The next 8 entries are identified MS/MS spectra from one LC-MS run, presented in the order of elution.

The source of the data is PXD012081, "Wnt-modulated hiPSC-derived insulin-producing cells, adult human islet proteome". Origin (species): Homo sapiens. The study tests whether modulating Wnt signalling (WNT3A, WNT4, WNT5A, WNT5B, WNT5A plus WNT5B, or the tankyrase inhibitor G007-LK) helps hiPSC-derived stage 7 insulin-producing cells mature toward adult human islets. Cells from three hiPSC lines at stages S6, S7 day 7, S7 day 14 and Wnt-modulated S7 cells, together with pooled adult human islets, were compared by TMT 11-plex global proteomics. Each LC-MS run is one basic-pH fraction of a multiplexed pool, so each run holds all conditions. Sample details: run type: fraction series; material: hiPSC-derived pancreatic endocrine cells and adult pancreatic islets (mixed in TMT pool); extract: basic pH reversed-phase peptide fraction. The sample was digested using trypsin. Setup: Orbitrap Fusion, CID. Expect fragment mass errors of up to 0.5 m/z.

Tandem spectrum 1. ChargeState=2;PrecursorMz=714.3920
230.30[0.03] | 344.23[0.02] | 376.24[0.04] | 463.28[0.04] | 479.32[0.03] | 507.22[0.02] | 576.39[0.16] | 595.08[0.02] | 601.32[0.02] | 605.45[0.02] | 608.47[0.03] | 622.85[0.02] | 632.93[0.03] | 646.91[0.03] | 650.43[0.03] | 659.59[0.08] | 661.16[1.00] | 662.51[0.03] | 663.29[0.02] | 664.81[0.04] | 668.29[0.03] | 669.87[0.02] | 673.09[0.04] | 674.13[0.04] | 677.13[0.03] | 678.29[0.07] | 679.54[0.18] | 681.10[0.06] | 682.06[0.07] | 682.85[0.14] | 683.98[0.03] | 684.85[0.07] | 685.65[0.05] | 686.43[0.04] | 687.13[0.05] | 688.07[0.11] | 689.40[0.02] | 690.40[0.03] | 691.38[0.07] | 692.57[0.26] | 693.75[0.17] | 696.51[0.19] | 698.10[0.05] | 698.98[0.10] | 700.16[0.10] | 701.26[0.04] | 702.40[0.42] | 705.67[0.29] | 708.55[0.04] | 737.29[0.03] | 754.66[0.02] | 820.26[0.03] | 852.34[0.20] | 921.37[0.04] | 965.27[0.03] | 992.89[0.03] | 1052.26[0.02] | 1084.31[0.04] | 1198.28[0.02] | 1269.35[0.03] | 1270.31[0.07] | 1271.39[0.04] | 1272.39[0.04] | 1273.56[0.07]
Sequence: [+229.1629]-NYTEDLSK[+229.1629]
Confidence in the match: very strong
Elemental formula: C57[13C]8H104N12[15N]2O21
Intensity explained: 19%
Backbone bonds with an ion: 7 of 7
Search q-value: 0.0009
Taxon: Homo sapiens
Residues whose order the peaks leave open: none
Peaks accounted for: 344.23 (b1), 376.24 (y1), 463.28 (y2), 479.32 (a2), 507.22 (b2), 576.39 (y3), 608.47 (b3), 691.38 (y4), 705.67 (p-H2O^2), 737.29 (b4), 852.34 (b5), 921.37 (y6)

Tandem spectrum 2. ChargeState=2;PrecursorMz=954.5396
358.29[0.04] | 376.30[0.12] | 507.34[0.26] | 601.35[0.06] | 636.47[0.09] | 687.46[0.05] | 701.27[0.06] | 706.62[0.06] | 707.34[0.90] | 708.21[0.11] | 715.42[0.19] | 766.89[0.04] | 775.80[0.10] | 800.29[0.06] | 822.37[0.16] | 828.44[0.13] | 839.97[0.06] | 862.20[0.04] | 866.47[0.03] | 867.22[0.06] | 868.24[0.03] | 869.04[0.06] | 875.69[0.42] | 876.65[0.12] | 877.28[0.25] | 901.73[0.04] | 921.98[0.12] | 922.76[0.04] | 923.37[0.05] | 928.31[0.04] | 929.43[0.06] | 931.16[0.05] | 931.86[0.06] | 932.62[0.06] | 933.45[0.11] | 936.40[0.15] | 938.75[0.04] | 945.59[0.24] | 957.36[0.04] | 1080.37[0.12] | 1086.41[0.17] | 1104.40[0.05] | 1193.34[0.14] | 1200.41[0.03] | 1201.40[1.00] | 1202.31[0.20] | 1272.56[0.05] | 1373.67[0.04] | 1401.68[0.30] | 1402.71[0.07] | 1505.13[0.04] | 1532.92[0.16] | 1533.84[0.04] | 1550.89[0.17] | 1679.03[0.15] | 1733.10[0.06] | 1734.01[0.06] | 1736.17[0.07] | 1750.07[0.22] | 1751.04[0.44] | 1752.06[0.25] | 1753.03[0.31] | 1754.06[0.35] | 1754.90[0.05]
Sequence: [+229.1629]-QK[+229.1629]LEEDAEMK[+229.1629]
Confidence in the match: very strong
Elemental formula: C74[13C]12H145N16[15N]3O26S
Intensity explained: 55%
Backbone bonds with an ion: 9 of 9
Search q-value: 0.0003
Taxon: Homo sapiens
Residues whose order the peaks leave open: none
Peaks accounted for: 376.30 (y1), 507.34 (y2), 636.47 (y3), 687.46 (a2), 707.34 (y4), 708.21 (y4 isotope), 715.42 (b2), 775.80 (y9^2), 822.37 (y5), 828.44 (b3), 929.43 (a4), 933.45 (y6-H2O), 945.59 (p-H2O^2), 957.36 (b4), 1080.37 (y7), 1086.41 (b5), 1193.34 (y8), 1201.40 (b6), 1202.31 (b6 isotope), 1272.56 (b7), 1373.67 (a8), 1401.68 (b8), 1402.71 (b8 isotope), 1532.92 (b9 or y9-H2O), 1550.89 (y9)

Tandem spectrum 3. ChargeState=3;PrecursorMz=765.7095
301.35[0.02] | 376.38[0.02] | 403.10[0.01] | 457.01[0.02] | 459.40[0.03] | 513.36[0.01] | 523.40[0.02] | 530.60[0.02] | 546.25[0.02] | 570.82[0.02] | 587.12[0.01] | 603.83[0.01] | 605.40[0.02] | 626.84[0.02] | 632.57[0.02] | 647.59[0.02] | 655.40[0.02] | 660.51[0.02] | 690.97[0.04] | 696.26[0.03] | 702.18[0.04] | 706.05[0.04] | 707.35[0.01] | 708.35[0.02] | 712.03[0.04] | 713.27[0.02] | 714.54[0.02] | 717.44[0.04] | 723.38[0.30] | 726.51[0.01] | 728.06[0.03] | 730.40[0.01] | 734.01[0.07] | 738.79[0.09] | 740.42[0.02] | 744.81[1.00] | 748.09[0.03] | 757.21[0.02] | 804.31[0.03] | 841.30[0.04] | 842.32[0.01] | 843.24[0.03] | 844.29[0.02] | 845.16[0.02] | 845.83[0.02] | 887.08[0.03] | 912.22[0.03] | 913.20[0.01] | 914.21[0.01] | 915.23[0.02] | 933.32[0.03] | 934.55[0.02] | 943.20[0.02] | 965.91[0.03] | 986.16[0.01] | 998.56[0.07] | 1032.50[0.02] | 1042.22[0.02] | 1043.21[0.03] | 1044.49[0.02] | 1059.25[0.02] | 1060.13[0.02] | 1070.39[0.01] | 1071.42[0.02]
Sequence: [+229.1629]-APQEADAFM[+15.9949]GVESGHM[+15.9949]K[+229.1629]
Confidence in the match: strong
Elemental formula: C92[13C]8H157N23[15N]2O32S2
Intensity explained: 9%
Backbone bonds with an ion: 7 of 16
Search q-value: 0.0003
Taxon: Homo sapiens
Residues whose order the peaks leave open: A1-E4, A5-D6, F8-V11, G14-H15, M16-K17
Peaks accounted for: 655.40 (b4), 717.44 (y4), 804.31 (y5), 841.30 (b6), 842.32 (b6 isotope), 887.08 (b15^2), 912.22 (b7), 913.20 (b7 isotope), 933.32 (y6)

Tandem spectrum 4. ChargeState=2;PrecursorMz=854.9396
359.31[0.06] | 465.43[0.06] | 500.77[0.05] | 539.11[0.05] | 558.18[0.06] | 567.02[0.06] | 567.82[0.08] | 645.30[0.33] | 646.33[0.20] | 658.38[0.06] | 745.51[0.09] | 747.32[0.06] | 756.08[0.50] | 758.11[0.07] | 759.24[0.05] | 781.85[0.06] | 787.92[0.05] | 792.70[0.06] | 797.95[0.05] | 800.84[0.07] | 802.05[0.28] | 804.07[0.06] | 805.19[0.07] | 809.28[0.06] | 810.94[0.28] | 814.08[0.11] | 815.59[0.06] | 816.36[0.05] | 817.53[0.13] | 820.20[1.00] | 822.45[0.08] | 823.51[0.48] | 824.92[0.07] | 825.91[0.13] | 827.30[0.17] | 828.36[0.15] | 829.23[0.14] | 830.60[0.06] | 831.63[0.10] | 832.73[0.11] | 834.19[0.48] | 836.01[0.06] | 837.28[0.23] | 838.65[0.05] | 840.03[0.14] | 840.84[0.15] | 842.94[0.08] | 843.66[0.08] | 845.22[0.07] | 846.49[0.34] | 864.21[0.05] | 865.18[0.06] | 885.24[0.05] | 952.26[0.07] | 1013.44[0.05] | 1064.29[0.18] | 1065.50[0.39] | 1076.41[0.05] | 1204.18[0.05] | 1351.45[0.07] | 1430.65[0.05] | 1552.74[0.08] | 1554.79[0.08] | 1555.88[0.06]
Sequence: [+229.1629]-ENGDLSPFSGTSLR
Confidence in the match: strong
Elemental formula: C70[13C]4H118N19[15N]O26
Intensity explained: 10%
Backbone bonds with an ion: 2 of 13
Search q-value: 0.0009
Taxon: Homo sapiens
Residues whose order the peaks leave open: N2-D4, L5-R14
Peaks accounted for: 359.31 (b1), 645.30 (b4), 817.53 (a6), 827.30 (b6-H2O), 1064.29 (y10)

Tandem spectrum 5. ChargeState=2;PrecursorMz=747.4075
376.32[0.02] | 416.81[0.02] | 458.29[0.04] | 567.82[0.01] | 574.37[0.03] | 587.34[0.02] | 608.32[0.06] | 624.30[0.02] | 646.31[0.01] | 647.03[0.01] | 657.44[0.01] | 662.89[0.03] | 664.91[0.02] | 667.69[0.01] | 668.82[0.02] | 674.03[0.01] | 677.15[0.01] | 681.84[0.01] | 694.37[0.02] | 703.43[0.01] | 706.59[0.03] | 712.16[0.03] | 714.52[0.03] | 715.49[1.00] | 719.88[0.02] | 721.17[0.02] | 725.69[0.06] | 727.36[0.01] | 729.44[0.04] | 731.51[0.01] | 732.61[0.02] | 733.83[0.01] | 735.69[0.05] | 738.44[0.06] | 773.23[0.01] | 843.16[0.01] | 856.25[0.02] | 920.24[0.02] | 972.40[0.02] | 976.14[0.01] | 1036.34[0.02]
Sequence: [+229.1629]-LDEWM[+15.9949]PTK[+229.1629]
Confidence in the match: strong
Elemental formula: C62[13C]8H110N12[15N]2O19S
Intensity explained: 8%
Backbone bonds with an ion: 3 of 7
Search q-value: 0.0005
Taxon: Homo sapiens
Residues whose order the peaks leave open: L1-D2, W4-M5, P6-K8
Peaks accounted for: 458.29 (b2), 574.37 (y3), 587.34 (b3), 738.44 (p-H2O^2)

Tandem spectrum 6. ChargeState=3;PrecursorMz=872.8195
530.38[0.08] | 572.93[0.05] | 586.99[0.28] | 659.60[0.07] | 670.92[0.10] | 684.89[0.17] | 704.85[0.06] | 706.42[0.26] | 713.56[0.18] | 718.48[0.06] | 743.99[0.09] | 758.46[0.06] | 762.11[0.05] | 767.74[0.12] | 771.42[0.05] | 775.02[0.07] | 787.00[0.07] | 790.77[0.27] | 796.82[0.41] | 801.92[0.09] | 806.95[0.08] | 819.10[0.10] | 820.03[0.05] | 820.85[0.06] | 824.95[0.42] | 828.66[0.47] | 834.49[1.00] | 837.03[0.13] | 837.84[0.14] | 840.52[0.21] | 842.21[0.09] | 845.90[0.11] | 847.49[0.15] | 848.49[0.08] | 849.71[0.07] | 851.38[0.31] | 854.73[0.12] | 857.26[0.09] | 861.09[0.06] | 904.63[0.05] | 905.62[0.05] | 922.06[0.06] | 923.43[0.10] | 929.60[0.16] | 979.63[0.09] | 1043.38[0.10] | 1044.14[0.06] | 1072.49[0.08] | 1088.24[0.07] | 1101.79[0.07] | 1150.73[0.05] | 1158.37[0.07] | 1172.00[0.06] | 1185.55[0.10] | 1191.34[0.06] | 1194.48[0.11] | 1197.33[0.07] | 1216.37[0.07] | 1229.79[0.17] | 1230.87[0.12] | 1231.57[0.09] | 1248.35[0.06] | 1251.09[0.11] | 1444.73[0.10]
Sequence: [+229.1629]-ANESSPK[+229.1629]PVGPPPERDIASLP
Confidence in the match: very strong
Elemental formula: C110[13C]8H192N28[15N]2O36
Intensity explained: 32%
Backbone bonds with an ion: 9 of 20
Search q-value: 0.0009
Taxon: Homo sapiens
Residues whose order the peaks leave open: A1-N2, E3-S5, P6-K7, P8-V9, P12-E14, R15-S19
Peaks accounted for: 586.99 (b7^2), 684.89 (b9^2), 713.56 (b10^2), 718.48 (b5), 762.11 (b11^2), 771.42 (y7), 796.82 (b19^3), 834.49 (b20^3), 923.43 (b14^2), 1101.79 (y19^2), 1194.48 (b19^2), 1251.09 (b20^2), 1444.73 (y14)

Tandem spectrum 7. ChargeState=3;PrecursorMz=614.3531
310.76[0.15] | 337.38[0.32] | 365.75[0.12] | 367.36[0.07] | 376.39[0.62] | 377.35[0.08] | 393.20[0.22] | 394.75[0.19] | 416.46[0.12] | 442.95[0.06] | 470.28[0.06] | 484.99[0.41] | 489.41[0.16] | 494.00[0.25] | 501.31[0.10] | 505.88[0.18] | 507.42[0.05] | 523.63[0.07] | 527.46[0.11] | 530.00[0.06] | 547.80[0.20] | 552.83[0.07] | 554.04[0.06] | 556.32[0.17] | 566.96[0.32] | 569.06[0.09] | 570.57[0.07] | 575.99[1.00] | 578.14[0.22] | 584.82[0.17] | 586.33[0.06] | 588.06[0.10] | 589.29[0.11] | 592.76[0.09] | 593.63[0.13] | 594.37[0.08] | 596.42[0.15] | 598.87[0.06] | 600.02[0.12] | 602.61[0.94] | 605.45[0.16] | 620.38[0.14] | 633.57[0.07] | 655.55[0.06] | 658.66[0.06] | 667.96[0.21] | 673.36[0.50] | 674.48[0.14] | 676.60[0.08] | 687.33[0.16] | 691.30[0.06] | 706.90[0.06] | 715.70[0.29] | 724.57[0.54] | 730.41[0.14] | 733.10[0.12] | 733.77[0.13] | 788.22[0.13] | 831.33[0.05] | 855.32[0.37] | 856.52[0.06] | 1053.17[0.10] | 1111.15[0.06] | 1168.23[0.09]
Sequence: [+229.1629]-SC[+57.0215]PLPAPTPAPFK[+229.1629]
Confidence in the match: strong
Other candidates: [+229.1629]-GEVLPEEQGPSIK[+229.1629], very weak
The evidence is split between these peptides.
Elemental formula: C80[13C]8H139N17[15N]2O21S
Intensity explained: 59%
Backbone bonds with an ion: 6 of 12
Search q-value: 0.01
Taxon: Homo sapiens
Residues whose order the peaks leave open: S1-L4, P5-A6, P7-T8, P11-F12
Peaks accounted for for the first candidate: 310.76 (y3^2), 376.39 (y1), 377.35 (y1 isotope), 394.75 (y5^2), 484.99 (y7-H2O^2), 494.00 (y7^2), 527.46 (b8^2), 556.32 (b3-H2O), 566.96 (b9-H2O^2), 575.99 (b9^2), 578.14 (y9^2), 602.61 (b10-H2O^2), 620.38 (y3), 673.36 (y4-H2O), 674.48 (y4-H2O isotope), 687.33 (b4), 691.30 (y4), 724.57 (b12-H2O^2), 733.77 (b12^2), 788.22 (y5), 855.32 (b6), 856.52 (b6 isotope)

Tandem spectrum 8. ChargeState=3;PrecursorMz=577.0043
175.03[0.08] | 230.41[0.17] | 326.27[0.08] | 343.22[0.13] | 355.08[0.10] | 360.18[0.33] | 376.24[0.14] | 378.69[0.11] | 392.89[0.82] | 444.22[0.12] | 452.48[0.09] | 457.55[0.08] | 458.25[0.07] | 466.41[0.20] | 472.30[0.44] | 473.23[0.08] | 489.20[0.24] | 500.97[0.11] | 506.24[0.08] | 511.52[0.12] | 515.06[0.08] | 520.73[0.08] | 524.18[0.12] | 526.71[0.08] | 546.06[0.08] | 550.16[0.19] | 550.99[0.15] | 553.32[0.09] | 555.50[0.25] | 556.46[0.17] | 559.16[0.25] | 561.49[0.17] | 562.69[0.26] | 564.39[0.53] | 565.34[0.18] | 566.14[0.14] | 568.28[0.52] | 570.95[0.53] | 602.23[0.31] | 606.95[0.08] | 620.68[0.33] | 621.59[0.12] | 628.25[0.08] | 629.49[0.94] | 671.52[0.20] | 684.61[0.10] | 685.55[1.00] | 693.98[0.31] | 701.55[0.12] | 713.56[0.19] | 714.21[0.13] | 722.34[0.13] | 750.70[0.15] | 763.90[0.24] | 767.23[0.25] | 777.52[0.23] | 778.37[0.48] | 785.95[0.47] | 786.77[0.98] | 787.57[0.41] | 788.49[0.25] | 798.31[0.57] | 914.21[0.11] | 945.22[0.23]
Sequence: [+229.1629]-IEVGRFPVLEGQR
Confidence in the match: very strong
Elemental formula: C75[13C]4H130N21[15N]O21
Intensity explained: 45%
Backbone bonds with an ion: 11 of 12
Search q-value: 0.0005
Taxon: Homo sapiens
Residues whose order the peaks leave open: V3-G4
Peaks accounted for: 175.03 (y1), 343.22 (b1), 360.18 (y3), 392.89 (b5^2), 444.22 (a2), 466.41 (b6^2), 472.30 (b2), 489.20 (y4), 515.06 (b7^2), 553.32 (b3-H2O), 564.39 (b8^2), 602.23 (y5), 620.68 (b9^2), 628.25 (b4), 629.49 (y11^2), 685.55 (b10^2), 693.98 (y12^2), 714.21 (b11^2), 778.37 (b12^2), 798.31 (y7)